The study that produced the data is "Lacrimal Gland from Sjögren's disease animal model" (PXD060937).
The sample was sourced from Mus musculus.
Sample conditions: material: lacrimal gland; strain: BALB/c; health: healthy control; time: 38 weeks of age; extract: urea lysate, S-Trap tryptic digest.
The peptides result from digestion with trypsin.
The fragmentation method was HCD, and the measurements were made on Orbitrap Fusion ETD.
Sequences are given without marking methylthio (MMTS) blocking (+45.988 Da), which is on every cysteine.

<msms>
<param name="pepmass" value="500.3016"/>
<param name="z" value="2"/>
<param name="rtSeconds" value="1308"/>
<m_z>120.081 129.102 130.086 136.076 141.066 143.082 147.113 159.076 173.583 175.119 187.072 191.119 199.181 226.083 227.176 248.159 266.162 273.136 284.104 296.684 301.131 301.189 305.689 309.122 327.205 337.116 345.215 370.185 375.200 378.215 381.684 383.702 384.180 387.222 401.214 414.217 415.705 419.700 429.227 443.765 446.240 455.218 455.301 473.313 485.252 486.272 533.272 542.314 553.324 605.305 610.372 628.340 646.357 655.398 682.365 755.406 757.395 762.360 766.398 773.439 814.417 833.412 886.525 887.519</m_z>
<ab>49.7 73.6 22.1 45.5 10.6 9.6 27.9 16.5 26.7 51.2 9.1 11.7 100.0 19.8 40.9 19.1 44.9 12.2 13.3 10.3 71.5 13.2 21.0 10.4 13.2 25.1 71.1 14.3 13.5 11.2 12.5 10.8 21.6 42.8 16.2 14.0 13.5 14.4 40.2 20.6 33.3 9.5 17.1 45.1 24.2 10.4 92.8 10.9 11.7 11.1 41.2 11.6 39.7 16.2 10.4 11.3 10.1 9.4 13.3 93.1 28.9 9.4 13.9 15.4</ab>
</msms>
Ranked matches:
* LLYHKPTK (prob. 99%)
PTMs: none | Molecular formula: C48H78N12O11 | Calculated monoisotopic mass: 998.5913 Da | Precursor error: -2.7 ppm | Backbone bonds with an ion: 7 of 7 | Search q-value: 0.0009 | Species: Mus musculus | Cleavage: one end was not made by the enzyme
Peak identities:
* 129.102 = y1-H2O
* 130.086 = y1-NH3
* 136.076 = Imm-Y
* 147.113 = y1
* 199.181 = a2
* 227.176 = b2
* 248.159 = y2
* 266.162 = internal HK
* 273.136 = internal YH-CO
* 296.684 = y5-H2O²⁺
* 301.131 = internal YH
* 305.689 = y5²⁺
* 327.205 = y3-H2O
* 345.215 = y3
* 378.215 = y6-H2O²⁺
* 387.222 = y6²⁺
* 414.217 = internal LYH
* 429.227 = internal YHK
* 443.765 = y7²⁺
* 455.301 = y4-H2O
* 473.313 = y4
* 542.314 = internal LYHK
* 610.372 = y5
* 655.398 = b5
* 773.439 = y6
* 886.525 = y7